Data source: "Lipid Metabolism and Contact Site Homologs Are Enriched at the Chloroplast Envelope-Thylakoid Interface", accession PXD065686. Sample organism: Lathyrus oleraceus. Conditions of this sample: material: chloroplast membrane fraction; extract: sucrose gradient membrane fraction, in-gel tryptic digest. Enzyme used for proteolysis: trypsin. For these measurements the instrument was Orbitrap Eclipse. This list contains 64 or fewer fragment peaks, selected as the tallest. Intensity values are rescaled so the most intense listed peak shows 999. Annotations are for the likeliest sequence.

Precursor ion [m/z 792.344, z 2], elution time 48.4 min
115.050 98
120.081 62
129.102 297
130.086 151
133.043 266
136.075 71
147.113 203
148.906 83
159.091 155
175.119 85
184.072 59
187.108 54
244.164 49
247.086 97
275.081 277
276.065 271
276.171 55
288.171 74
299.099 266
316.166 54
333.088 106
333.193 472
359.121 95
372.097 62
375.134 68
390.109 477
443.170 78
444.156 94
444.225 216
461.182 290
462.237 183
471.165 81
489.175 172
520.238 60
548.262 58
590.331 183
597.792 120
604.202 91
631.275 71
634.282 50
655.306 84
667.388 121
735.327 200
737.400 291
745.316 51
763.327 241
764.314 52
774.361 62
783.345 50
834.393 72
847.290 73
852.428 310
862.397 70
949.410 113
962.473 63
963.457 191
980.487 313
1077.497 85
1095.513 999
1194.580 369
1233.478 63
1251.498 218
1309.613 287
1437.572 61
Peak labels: 147.113 (y1+) | 333.193 (y2+) | 462.237 (y3+) | 590.331 (y4+) | 737.400 (y5+) | 852.428 (y6+) | 980.487 (y7+) | 1095.513 (y8+) | 548.262 (y8++) | 1194.580 (y9+) | 597.792 (y9++) | 1309.613 (y10+) | 655.306 (y10++) | 735.327 (y11++) | 115.050 (b2+) | 275.081 (b3+) | 390.109 (b4+) | 489.175 (b5+) | 604.202 (b6+) | 847.290 (b8+) | 1251.498 (b11+) | 1437.572 (b12+) | 129.102 (y1-H2O+) | 130.086 (y1-NH3+) | 316.166 (y2-NH3+) | 444.225 (y3-H2O+) | 962.473 (y7-H2O+) | 963.457 (y7-NH3+) | 1077.497 (y8-H2O+) | 372.097 (b4-H2O+) | 471.165 (b5-H2O+) | 1233.478 (b11-H2O+) | 247.086 (a3+) | 461.182 (a5+) | 783.345 (prec-H2O++) | 276.065 (int(C(cam)D)) | 276.171 (int(FK)) | 333.088 (int(GC(cam)D)) | 359.121 (int(DQD)) | 375.134 (int(C(cam)DV)) | 520.238 (int(DFKE)) | 120.081 (immonium F) | 133.043 (immonium C(cam)) | 159.091 (immonium W)
Leading candidate: GGC(cam)DVDQDFKEWK
Confidence: 99%
Also possible: none
Molecular formula: C68H98N18O24S; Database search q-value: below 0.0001; Source protein: Outer envelope pore protein 21, chloroplastic (OEP21, Q9SM57); Location: 107-119; Taxon: Pisum sativum; Precursor neutral mass: 1582.673 Da; Stretches of unproven order: none